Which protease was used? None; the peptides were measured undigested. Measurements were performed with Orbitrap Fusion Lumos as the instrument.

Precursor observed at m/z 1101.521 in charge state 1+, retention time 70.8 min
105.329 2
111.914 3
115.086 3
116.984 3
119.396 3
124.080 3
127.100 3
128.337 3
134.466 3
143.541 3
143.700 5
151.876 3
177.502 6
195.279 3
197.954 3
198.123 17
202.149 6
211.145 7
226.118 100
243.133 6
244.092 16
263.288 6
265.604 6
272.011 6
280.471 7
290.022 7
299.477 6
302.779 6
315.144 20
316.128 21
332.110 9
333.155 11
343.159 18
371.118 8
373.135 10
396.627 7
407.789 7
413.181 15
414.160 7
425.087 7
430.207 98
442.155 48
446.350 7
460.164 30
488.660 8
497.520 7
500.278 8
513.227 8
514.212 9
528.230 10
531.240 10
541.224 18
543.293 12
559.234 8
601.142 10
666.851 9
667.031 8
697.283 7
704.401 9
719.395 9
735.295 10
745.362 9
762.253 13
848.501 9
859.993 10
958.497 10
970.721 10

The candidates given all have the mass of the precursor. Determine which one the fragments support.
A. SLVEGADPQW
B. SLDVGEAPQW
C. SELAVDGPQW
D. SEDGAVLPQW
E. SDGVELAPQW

D (SEDGAVLPQW). How many b and y ions match? 2 for A, 2 for B, 3 for C, 6 for D and 2 for E.

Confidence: firm, 99%
Fragment ions: 333.155 [y2], 430.207 [y3], 543.293 [y4], 332.110 [b3], 460.164 [b5], 559.234 [b6], 315.144 [y2-18], 442.155 [b5-18], 541.224 [b6-18], 531.240 [a6], 244.092 [internal DGA], 343.159 [internal DGAV], 373.135 [internal EDGA]